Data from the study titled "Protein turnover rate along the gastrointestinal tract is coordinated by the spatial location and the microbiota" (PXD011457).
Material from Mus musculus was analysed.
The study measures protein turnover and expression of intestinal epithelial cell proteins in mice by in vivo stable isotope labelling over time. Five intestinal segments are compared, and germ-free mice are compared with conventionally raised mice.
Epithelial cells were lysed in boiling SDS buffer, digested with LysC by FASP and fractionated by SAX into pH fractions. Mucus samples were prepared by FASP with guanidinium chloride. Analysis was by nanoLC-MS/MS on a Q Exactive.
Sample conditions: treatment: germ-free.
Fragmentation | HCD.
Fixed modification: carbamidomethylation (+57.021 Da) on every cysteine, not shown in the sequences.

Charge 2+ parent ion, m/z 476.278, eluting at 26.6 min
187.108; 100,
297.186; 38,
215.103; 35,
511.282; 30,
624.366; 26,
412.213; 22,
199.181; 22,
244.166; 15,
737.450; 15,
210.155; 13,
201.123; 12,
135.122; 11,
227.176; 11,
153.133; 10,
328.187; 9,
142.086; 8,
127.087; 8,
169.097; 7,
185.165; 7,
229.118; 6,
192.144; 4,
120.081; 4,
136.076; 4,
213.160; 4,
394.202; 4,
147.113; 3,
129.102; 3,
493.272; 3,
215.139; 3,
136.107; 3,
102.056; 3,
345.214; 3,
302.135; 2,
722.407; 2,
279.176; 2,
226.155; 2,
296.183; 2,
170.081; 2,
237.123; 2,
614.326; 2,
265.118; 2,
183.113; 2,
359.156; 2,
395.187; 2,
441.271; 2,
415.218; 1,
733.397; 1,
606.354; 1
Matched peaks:
| m/z | ion |
|---|---|
| 153.13 | y1 +K[+6.0201] |
| 210.16 | y2 +G |
| 297.19 | y3 +S |
| 412.21 | y4 +D |
| 511.28 | y5 +V |
| 624.37 | y6 +I |
| 737.45 | y7 +I |
| 215.10 | b2 +DV |
| 328.19 | b3 +I |
| 441.27 | b4 +I |
| 135.12 | y1-H2O |
| 136.11 | y1-NH3 |
| 192.14 | y2-H2O |
| 279.18 | y3-H2O |
| 394.20 | y4-H2O |
| 395.19 | y4-NH3 |
| 493.27 | y5-H2O |
| 606.35 | y6-H2O |
| 187.11 | a2 |
| 185.17 | int VI-CO |
| 199.18 | int II-CO |
| 213.16 | int VI |
| 227.18 | int II |
| 302.14 | int VDS |
| 359.16 | int VDSG |
| 415.22 | int IVDS |
Proposed sequence: DVIIVDSGK[+6.0201]
Confidence in the match: 99%
Not ruled out: nothing close
From protein: Peptidyl-prolyl cis-trans isomerase B (Ppib, P24369); Residues: 196-204; Stretches of unproven order: D1-V2